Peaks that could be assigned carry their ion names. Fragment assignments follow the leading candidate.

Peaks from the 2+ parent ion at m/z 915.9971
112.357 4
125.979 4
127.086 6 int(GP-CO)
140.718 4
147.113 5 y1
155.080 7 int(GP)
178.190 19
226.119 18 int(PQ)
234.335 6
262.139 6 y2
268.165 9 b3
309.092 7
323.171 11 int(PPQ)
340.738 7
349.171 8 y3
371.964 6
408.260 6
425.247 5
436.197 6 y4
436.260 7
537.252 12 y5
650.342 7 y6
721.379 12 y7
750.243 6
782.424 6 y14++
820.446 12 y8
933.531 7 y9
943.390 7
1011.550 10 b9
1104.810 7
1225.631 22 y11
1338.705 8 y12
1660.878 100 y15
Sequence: LGPPQIYELVALTSSDK
Probability correct: 99%
Close rivals: none found
Mods: none
Mass error: +1.2 ppm
Intensity explained: 74%
Cleavages seen: 13 of 16
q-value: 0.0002
Order not shown by the fragments: L1-G2, P4-Q5, Y7-E8

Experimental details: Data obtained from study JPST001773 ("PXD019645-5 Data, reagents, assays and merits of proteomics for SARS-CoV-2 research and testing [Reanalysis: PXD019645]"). enzyme=trypsin. Instrument used: Orbitrap Fusion Lumos.